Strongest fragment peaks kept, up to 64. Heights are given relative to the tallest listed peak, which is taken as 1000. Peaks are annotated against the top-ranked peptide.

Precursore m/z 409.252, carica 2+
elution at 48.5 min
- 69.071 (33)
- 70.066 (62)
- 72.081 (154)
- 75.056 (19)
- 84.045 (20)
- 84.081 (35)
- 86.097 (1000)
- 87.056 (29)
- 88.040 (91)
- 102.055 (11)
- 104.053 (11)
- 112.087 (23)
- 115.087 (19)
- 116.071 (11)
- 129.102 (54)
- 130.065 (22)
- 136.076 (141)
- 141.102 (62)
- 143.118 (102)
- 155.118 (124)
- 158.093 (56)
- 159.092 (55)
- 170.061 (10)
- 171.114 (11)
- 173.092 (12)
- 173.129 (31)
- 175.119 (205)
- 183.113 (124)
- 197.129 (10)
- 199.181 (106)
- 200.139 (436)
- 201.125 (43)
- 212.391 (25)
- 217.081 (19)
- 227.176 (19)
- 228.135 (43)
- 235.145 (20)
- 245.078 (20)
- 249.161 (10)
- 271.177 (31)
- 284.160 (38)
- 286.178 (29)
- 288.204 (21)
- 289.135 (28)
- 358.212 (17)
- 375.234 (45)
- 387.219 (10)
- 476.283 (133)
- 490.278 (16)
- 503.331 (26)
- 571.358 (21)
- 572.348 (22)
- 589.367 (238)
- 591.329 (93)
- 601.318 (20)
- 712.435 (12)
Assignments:
86.097 → imm. L/I
87.056 → a1
112.087 → imm. R-NH3
158.093 → y1-NH3
173.129 → int SL-CO
175.119 → y1
183.113 → int SL-H2O
199.181 → int IL-CO
200.139 → a2
201.125 → int SL
227.176 → int IL
228.135 → b2
271.177 → y2-NH3
288.204 → y2
358.212 → y3-NH3
375.234 → y3
476.283 → y4
571.358 → y5-H2O
589.367 → y5
Peptide: NILTSLR as its M+1 isotope [0.85] / ILTALMR [0.10]
Modifications: none
Formula: C35H65N11O11
Theoretical neutral mass: 815.4865 Da
Intensity explained: 64%
Bond coverage: 5 of 6
Neutral mass: 816.489 Da (M+1 peak)
Order taken from the database: N1-I2

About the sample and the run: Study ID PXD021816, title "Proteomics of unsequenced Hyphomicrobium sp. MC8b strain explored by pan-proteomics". Sample: Hyphomicrobium sp. MC8b. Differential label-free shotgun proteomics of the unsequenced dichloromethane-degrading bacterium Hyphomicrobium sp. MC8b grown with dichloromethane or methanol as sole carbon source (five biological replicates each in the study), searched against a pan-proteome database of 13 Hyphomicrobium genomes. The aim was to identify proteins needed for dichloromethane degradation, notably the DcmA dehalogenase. Conditions of this sample: strain: MC8b; material: cells; medium: mineral minimal medium; time: exponential phase; genome: PRJEB40967. The digesting enzyme was trypsin. The spectra were recorded on Q Exactive HF.